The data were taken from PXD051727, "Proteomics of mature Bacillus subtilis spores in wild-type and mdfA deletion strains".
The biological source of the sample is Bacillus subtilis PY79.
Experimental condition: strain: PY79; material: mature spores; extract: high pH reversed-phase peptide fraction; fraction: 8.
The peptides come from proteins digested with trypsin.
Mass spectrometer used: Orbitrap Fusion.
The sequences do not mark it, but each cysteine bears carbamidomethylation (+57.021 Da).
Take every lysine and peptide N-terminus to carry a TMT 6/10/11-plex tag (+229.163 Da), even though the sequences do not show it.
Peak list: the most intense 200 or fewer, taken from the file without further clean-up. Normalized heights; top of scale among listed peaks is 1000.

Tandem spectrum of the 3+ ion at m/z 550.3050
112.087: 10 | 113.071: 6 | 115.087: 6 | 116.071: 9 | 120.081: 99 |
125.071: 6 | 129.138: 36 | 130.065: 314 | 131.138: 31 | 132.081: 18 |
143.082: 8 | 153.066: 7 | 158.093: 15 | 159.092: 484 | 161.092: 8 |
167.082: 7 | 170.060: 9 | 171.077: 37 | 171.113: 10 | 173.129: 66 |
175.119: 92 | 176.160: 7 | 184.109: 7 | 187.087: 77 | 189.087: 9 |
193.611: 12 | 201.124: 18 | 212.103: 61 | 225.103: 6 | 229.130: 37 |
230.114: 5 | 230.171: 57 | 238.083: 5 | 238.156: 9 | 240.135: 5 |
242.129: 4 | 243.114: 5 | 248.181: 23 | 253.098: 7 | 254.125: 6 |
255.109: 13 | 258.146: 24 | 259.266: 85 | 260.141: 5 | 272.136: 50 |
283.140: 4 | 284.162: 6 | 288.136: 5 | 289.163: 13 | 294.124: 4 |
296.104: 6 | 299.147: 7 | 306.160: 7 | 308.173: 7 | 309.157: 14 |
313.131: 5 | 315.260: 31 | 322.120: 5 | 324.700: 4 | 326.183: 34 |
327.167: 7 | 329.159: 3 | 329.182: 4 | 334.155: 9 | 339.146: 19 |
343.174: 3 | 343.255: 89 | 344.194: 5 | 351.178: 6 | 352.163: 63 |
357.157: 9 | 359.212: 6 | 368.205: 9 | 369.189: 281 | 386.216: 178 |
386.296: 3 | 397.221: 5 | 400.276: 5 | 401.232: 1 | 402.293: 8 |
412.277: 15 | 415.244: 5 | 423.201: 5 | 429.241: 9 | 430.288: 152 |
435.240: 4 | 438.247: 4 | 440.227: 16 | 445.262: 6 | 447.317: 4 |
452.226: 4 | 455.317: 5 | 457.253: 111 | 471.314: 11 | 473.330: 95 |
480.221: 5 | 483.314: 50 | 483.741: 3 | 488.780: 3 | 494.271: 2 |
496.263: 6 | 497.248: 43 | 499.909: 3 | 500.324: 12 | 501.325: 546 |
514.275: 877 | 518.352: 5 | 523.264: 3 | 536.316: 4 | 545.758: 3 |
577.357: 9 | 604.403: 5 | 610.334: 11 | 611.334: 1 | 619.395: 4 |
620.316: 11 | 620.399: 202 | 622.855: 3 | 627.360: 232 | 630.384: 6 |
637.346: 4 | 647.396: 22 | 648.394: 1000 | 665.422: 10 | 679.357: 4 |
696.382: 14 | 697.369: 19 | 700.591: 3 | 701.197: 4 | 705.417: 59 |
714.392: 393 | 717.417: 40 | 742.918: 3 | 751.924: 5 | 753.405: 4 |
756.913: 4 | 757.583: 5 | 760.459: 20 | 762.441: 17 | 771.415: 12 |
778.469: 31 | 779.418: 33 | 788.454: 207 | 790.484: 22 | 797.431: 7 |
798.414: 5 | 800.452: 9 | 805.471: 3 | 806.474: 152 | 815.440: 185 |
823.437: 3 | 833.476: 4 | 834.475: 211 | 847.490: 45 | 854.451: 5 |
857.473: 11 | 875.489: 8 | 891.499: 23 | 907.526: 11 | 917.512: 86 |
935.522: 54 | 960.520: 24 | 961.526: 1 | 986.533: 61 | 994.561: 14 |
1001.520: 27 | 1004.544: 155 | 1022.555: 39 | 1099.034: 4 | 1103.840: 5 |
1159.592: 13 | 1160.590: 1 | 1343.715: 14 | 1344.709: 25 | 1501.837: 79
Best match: LSAFWTSLGAPNR [99%]
Formula: C73[13C]4H118N19[15N]O20
Calculated monoisotopic mass: 1647.8936 Da
Explained intensity: 78%
Backbone bonds with an ion: 12 of 12
Order not fixed by the main ion series: none
Peak labels:
| m/z | ion |
|---|---|
| 648.394 | b4 |
| 514.275 | y5 |
| 501.325 | b3 |
| 159.092 | imm. W |
| 714.392 | y7 |
| 369.189 | y3-NH3 |
| 627.360 | y6 |
| 834.475 | b5 |
| 620.399 | a4 |
| 815.440 | y8 |
| 386.216 | y3 |
| 1004.544 | b7-H2O |
| 430.288 | b2 |
| 806.474 | a5 |
| 457.253 | y4 |
| 120.081 | imm. F |
| 473.330 | a3 |
| 175.119 | y1 |
| 343.255 | b1 |
| 917.512 | b6-H2O |
| 173.129 | internal SL-CO |
| 212.103 | internal PN |
| 230.171 | tag ion |
| 935.522 | b6 |
| 483.314 | b3-H2O |
| 272.136 | y2-NH3 |
| 497.248 | y5-NH3 |
| 1022.555 | b7 |
| 229.130 | y4^2 |
| 171.077 | internal TS-H2O |
| 129.138 | reporter ion |
| 131.138 | reporter ion |
| 315.260 | a1 |
| 1001.520 | y9 |
| 258.146 | internal SLG |
| 697.369 | y7-NH3 |
| 201.124 | internal SL |
| 440.227 | y4-NH3 |
| 412.277 | b2-H2O |
| 158.093 | y1-NH3 |
| 696.382 | y7-H2O |
| 994.561 | a7 |
| 289.163 | y2 |
| 193.611 | y3^2 |
| 907.526 | a6 |
| 610.334 | y6-NH3 |
| 112.087 | imm. R-NH3 |
| 171.113 | internal LG |
| 334.155 | internal FW |
| 368.205 | y3-H2O |
| 189.087 | internal TS |
| 161.092 | internal TS-CO |
| 402.293 | a2 |
| 184.109 | internal PN-CO |
| 797.431 | y8-H2O |
| 306.160 | internal FW-CO |
| 630.384 | b4-H2O |
| 240.135 | internal SLG-H2O |
| 798.414 | y8-NH3 |
| 260.141 | internal WT-CO |
| 288.136 | internal WT |
| 329.182 | internal SLGA |
| 283.140 | internal APN |
| 611.334 | y6-NH3+i |